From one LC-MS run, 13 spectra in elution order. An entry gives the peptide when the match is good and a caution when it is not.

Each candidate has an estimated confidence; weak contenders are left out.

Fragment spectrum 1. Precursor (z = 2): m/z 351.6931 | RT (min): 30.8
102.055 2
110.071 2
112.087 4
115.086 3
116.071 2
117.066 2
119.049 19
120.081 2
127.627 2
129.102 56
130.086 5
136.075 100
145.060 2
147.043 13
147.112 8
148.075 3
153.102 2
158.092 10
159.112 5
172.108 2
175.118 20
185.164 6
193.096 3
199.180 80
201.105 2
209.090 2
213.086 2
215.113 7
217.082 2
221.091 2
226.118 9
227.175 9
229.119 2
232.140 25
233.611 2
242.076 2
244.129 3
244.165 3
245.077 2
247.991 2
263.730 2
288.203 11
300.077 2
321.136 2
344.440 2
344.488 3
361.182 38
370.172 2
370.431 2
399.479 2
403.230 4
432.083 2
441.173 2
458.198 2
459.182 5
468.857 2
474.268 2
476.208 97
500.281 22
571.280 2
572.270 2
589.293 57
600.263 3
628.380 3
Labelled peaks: -
Match: unassigned

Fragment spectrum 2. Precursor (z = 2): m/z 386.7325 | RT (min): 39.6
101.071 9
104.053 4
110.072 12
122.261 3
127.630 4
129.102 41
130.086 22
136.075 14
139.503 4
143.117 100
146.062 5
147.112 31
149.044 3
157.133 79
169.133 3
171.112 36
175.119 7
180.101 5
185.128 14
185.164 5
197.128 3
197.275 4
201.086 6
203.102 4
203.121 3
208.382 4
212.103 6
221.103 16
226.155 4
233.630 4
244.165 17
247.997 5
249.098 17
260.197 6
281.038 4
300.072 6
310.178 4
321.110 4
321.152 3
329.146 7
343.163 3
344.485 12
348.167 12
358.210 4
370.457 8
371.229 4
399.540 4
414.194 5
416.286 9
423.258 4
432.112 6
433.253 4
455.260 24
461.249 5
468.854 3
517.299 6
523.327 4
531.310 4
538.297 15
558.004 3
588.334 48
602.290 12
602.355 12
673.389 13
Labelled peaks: 147.112 = y1, 260.197 = y2, 416.286 = y4, 531.310 = y5, 602.355 = y6, 673.389 = y7, 171.112 = b2, 414.194 = b5, 129.102 = y1-H2O, 130.086 = y1-NH3, 143.117 = a2, 343.163 = int(ADGV)
Match: VAADGVIK, 0.99
Modified residues: none | Chemical formula: C34H61N9O11 | Bond coverage: 7 of 7

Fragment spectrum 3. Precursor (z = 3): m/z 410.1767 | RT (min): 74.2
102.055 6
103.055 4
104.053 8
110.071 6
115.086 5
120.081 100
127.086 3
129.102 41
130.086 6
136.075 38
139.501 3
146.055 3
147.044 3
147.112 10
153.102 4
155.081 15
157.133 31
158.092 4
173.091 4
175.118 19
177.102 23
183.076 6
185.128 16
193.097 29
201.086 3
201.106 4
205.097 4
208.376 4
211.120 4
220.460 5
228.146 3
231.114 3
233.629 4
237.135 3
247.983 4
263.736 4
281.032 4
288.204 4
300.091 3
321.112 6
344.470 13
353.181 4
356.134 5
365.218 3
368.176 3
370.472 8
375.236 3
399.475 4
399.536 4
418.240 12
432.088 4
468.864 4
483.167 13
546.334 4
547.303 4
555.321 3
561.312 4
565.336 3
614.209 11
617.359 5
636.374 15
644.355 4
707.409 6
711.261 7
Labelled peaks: 147.112 = y1, 483.167 = y3, 614.209 = y4, 711.261 = y5, 356.134 = y5^2, 201.086 = b2, 129.102 = y1-H2O, 130.086 = y1-NH3, 183.076 = b2-H2O, 353.181 = b4-H2O, 102.055 = a1, 173.091 = a2, 104.053 = M immonium, 120.081 = F immonium
Match: EALGFPMC[Cysteinyl]NK, 0.75

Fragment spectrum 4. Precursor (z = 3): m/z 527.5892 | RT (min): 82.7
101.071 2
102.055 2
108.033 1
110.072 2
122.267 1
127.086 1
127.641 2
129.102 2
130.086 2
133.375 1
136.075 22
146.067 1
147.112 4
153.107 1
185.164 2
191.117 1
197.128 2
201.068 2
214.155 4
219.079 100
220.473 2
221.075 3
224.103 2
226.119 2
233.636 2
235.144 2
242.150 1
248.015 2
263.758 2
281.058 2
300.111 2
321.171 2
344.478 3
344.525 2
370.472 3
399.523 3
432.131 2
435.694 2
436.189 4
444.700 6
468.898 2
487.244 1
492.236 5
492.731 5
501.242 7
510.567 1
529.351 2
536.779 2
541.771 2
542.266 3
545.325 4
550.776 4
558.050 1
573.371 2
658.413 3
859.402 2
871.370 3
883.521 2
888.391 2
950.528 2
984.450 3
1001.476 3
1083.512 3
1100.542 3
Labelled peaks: 219.079 = y2, 242.150 = b2, 888.391 = b8, 444.700 = b8^2, 1001.476 = b9, 501.242 = b9^2, 1100.542 = b10, 550.776 = b10^2, 201.068 = y2-H2O, 871.370 = b8-NH3, 435.694 = b8-H2O^2, 436.189 = b8-NH3^2, 984.450 = b9-NH3, 492.236 = b9-H2O^2, 492.731 = b9-NH3^2, 1083.512 = b10-NH3, 541.771 = b10-H2O^2, 542.266 = b10-NH3^2, 101.071 = a1, 214.155 = a2, 197.128 = int(VP), 102.055 = E immonium, 110.072 = H immonium, 136.075 = Y immonium
Match: QLAHDGHELVYVPC, 0.70

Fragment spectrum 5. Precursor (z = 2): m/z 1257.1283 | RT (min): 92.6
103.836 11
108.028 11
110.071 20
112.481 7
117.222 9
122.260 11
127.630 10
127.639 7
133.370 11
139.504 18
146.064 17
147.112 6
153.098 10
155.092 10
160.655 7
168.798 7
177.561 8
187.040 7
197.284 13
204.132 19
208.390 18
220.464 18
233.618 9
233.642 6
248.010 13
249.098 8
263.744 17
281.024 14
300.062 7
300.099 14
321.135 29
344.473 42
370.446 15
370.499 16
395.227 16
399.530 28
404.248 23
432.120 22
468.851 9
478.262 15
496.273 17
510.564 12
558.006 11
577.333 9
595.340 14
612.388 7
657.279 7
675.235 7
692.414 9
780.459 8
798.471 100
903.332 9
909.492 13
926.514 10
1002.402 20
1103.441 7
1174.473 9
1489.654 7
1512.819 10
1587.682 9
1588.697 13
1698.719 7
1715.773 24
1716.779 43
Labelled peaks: 147.112 = y1, 204.132 = y2, 404.248 = y4, 798.471 = y8, 926.514 = y9, 657.279 = b5, 903.332 = b7, 1002.402 = b8, 1103.441 = b9, 1174.473 = b10, 1587.682 = b14, 1715.773 = b15, 780.459 = y8-H2O, 909.492 = y9-NH3, 249.098 = b2-NH3, 1698.719 = b15-NH3, 395.227 = int(PPTV), 496.273 = int(PPTVT), 595.340 = int(PPTVTV), 110.071 = H immonium, 1588.697 = b14+i, 1716.779 = b15+i
Match: HQNNYDMVTASNIVQPPTVTVGK, 0.90
Modified residues: none | Chemical formula: C108H173N31O36S | Bond coverage: 10 of 22

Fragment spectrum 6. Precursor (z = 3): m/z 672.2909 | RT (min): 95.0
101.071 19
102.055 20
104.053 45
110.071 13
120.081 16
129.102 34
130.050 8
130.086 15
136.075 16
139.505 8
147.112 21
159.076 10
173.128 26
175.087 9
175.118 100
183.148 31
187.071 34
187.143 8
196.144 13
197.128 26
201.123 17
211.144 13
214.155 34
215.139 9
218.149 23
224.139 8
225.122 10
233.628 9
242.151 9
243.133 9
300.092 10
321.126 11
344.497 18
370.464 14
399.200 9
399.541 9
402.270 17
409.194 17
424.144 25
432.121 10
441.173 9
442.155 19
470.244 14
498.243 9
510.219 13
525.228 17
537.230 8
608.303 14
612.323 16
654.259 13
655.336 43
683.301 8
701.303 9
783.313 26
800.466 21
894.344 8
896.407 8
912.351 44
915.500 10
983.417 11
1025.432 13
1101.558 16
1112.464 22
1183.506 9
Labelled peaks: 175.118 = y1, 783.313 = y4, 912.351 = y5, 1025.432 = y6, 1112.464 = y7, 1183.506 = y8, 701.303 = b6, 894.344 = y5-H2O, 441.173 = b4-H2O, 442.155 = b4-NH3, 683.301 = b6-H2O, 101.071 = a1, 102.055 = E immonium, 104.053 = M immonium
Match: QDNTIEMASLESC[Glutathione]IR, 0.85
Modified residues: glutathionylation on C13 | Chemical formula: C78H131N23O33S3 | Bond coverage: 7 of 14

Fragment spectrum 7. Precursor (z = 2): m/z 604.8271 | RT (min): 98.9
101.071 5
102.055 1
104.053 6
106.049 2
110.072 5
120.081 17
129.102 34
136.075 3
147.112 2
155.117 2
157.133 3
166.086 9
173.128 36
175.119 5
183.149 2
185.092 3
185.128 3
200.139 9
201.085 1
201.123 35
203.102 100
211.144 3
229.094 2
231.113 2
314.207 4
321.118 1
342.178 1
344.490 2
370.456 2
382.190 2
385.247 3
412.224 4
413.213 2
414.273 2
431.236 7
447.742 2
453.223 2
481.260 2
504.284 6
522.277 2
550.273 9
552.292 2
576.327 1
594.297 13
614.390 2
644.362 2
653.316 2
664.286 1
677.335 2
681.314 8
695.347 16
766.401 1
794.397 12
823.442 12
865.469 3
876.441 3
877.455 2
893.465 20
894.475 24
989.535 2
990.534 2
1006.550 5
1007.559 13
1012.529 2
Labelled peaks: 106.049 = y1, 203.102 = y2, 229.094 = b2, 342.178 = b3, 413.213 = b4, 550.273 = b5, 681.314 = b6, 794.397 = b7, 893.465 = b8, 1006.550 = b9, 185.092 = y2-H2O, 664.286 = b6-NH3, 876.441 = b8-NH3, 989.535 = b9-NH3, 522.277 = a5, 653.316 = a6, 766.401 = a7, 865.469 = a8, 382.190 = int(HML), 481.260 = int(HMLV), 104.053 = M immonium, 110.072 = H immonium, 990.534 = b9-NH3+i
Match: NNIAHMLVLPS, 0.99
Modified residues: none | Chemical formula: C53H89N15O15S | Bond coverage: 9 of 10

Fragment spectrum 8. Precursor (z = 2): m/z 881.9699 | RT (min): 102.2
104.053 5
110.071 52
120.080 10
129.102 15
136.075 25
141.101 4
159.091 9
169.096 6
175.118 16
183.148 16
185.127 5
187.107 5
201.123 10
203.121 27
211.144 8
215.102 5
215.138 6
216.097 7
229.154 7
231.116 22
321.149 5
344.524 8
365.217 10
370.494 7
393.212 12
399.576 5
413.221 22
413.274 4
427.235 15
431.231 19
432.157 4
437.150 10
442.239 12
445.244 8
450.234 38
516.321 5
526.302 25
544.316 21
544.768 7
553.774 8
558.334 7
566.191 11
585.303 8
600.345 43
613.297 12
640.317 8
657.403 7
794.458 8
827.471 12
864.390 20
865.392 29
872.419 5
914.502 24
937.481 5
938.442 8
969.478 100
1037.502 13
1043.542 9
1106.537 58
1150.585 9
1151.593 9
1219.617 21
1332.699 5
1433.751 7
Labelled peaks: 175.118 = y1, 442.239 = y4, 872.419 = y8, 969.478 = y9, 1106.537 = y10, 553.774 = y10^2, 1219.617 = y11, 1332.699 = y12, 1433.751 = y13, 231.116 = b2, 431.231 = b4, 544.316 = b5, 657.403 = b6, 794.458 = b7, 544.768 = y10-H2O^2, 413.221 = b4-H2O, 526.302 = b5-H2O, 203.121 = a2, 516.321 = a5, 183.148 = int(PI-CO), 185.127 = int(IA), 201.123 = int(VT), 211.144 = int(PI), 215.138 = int(TL), 413.274 = int(VVTL), 104.053 = M immonium, 110.071 = H immonium
Match: MVVTLIHPIAMDD[Dehydrated]GLR, 0.85
Modified residues: dehydration on D13 | Chemical formula: C78H131N21O21S2 | Bond coverage: 9 of 15

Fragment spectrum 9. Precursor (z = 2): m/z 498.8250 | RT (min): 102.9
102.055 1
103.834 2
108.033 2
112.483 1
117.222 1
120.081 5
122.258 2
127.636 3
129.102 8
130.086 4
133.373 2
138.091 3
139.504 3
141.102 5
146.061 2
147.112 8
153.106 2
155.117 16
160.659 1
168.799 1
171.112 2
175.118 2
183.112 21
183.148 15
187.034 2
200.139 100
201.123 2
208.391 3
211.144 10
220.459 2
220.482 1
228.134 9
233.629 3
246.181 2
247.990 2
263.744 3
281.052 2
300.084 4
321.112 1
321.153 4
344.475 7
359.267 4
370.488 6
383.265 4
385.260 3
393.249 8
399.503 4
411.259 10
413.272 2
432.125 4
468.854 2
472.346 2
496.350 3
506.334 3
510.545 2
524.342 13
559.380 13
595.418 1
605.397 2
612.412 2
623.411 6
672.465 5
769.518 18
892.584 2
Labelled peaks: 147.112 = y1, 246.181 = y2, 359.267 = y3, 472.346 = y4, 559.380 = y5, 672.465 = y6, 769.518 = y7, 385.260 = y7^2, 228.134 = b2, 129.102 = y1-H2O, 130.086 = y1-NH3, 200.139 = a2, 183.112 = int(LS-H2O), 183.148 = int(LP-CO), 201.123 = int(LS), 211.144 = int(LP), 411.259 = int(LPLS), 413.272 = int(SILV), 524.342 = int(PLSIL), 623.411 = int(PLSILV)
Match: NLPLSILVK, 0.99
Modified residues: none | Chemical formula: C47H85N11O12 | Bond coverage: 7 of 8

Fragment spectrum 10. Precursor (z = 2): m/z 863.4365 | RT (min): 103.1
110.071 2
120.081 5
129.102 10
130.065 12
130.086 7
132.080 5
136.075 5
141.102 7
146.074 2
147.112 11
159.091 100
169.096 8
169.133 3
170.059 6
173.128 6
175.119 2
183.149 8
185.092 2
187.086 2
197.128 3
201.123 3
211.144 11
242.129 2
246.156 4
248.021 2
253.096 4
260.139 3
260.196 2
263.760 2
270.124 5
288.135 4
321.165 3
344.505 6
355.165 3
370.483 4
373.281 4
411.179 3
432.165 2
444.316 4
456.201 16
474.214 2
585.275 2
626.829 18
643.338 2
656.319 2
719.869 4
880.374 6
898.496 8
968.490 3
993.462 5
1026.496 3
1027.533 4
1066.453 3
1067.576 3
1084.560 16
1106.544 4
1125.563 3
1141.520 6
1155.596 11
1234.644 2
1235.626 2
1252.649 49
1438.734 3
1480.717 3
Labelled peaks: 147.112 = y1, 260.196 = y2, 373.281 = y3, 444.316 = y4, 898.496 = y9, 1027.533 = y10, 1084.560 = y11, 1155.596 = y12, 1252.649 = y13, 626.829 = y13^2, 1438.734 = y14, 719.869 = y14^2, 288.135 = b2, 474.214 = b3, 129.102 = y1-H2O, 130.086 = y1-NH3, 1234.644 = y13-H2O, 1235.626 = y13-NH3, 270.124 = b2-H2O, 456.201 = b3-H2O, 260.139 = a2, 141.102 = int(PA-CO), 169.096 = int(PA), 159.091 = W immonium
Match: WTWPAGEND[Dehydrated]GSVALLK, 0.75 or WTWPAGENDGS[Dehydrated]VALLK, 0.05

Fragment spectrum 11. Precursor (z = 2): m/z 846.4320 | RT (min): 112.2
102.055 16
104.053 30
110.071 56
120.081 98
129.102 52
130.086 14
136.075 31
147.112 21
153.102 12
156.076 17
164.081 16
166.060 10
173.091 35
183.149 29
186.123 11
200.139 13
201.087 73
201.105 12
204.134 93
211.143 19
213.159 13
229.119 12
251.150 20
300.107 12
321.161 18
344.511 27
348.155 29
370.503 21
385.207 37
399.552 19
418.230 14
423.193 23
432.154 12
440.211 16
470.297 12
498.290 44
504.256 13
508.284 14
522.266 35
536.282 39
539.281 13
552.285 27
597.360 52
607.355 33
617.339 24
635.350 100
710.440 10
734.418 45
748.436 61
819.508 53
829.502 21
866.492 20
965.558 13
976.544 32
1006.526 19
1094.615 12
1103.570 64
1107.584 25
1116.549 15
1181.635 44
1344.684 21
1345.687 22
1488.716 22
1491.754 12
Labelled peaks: 147.112 = y1, 204.134 = y2, 440.211 = y4, 539.281 = y5, 866.492 = y8, 965.558 = y9, 1094.615 = y10, 1181.635 = y11, 1344.684 = y12, 1491.754 = y13, 201.087 = b2, 348.155 = b3, 1488.716 = b13, 129.102 = y1-H2O, 130.086 = y1-NH3, 186.123 = y2-H2O, 173.091 = a2, 102.055 = E immonium, 120.081 = F immonium, 136.075 = Y immonium, 1345.687 = y12+i
Match: AEFYSEVLTIVVDGK, carrying a sodium ion in place of a proton (+21.982 Da) at an undetermined site, 0.90

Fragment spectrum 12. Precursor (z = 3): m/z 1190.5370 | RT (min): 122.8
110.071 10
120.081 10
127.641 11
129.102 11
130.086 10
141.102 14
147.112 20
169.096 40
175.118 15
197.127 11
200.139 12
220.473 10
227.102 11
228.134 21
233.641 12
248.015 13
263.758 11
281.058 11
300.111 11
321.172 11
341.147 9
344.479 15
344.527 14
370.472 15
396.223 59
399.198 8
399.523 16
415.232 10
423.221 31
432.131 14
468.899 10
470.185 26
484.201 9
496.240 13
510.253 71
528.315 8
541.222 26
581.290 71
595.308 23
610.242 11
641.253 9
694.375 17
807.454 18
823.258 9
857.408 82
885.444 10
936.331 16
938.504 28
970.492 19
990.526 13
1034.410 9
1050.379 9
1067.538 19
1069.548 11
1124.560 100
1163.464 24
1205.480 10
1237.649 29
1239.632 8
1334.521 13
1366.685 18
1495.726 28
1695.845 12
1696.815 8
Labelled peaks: 147.112 = y1, 423.221 = y3, 510.253 = y4, 581.290 = y5, 694.375 = y6, 807.454 = y7, 938.504 = y8, 1067.538 = y9, 1124.560 = y10, 1237.649 = y11, 1366.685 = y12, 1495.726 = y13, 1695.845 = y15, 823.258 = b5, 936.331 = b6, 1050.379 = b7, 1163.464 = b8, 1334.521 = b10, 129.102 = y1-H2O, 130.086 = y1-NH3, 200.139 = int(IN-CO), 227.102 = int(PE), 228.134 = int(IN), 399.198 = int(NIGN), 470.185 = int(PENE), 541.222 = int(PENEA), 120.081 = F immonium
Match: C[Glutathione]DGEIINIGNPENEASIEELGEMLLASFEK, 0.85
Modified residues: glutathionylation on C1 | Chemical formula: C149H237N37O58S3 | Bond coverage: 18 of 29

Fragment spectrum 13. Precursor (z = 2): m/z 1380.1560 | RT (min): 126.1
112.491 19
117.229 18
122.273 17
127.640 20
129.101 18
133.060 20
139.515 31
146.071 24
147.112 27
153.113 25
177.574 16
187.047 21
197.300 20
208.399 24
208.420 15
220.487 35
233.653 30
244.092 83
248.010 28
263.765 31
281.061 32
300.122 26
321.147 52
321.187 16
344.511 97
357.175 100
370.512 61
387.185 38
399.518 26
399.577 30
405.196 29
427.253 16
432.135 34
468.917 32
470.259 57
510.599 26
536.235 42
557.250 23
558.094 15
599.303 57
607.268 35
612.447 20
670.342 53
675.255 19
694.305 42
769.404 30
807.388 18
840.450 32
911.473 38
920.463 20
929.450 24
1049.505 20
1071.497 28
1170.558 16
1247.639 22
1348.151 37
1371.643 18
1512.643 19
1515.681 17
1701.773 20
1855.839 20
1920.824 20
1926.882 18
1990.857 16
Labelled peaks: 147.112 = y1, 405.196 = y3, 536.235 = y4, 607.268 = y5, 694.305 = y6, 807.388 = y7, 920.463 = y8, 1049.505 = y9, 1247.639 = y11, 1990.857 = y18, 244.092 = b2, 357.175 = b3, 470.259 = b4, 599.303 = b5, 670.342 = b6, 769.404 = b7, 840.450 = b8, 911.473 = b9, 1512.643 = b14, 129.101 = y1-H2O, 387.185 = y3-H2O, 1371.643 = p-NH3^2, 427.253 = int(IIEA)
Match: DQIIEAVAAMSVMDVVELISAMEEK and a potassium ion in place of a proton (+37.956 Da), position not fixed by the fragments, 0.90

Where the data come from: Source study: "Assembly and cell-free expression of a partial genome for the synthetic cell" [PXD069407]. Recorded for this sample: material: cell-free expression reaction (PURE system); time: 16 h at 37 °C; extract: tryptic digest. Proteins were proteolysed with trypsin. MS/MS acquired on Q Exactive.